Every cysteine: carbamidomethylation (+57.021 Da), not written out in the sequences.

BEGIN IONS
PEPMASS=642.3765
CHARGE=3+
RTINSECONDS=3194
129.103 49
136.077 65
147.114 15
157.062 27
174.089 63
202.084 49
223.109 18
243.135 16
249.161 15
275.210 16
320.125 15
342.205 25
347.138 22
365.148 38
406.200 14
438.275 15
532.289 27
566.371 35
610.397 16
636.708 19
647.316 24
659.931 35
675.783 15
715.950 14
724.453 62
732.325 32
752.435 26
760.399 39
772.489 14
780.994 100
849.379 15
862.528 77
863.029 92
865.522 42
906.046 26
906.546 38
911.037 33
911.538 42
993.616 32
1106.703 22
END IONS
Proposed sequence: NSYLEVLLKLADKYKK - 99%
Monoisotopic mass: 1924.1033 Da; Error: +2.2 ppm; Protein's organism: Homo sapiens; Neutral mass: 1924.108 Da; Residues whose order the peaks leave open: A11-D12
Peak labels: y1 147.114, y2 275.210, y3 438.275, y4 566.371, y6 752.435, y7 865.522, y8 993.616, y9 1106.703, y10 2+ 610.397, y11 2+ 659.931, y12 2+ 724.453, y13 2+ 780.994, y14 2+ 862.528, y15 2+ 906.046, b2 202.084, b3 365.148, y1-H2O 129.103, y13-NH3 2+ 772.489, b3-H2O 347.138, a2 174.089, precursor-NH3 3+ 636.708, LE internal 243.135, LEV internal 342.205, YLE internal 406.200, imm. Y 136.077, y14 2+ iso1 863.029, y15 2+ iso1 906.546

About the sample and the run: Organism of origin: Homo sapiens. Proteolysis: trypsin. Ion dissociation was performed by HCD.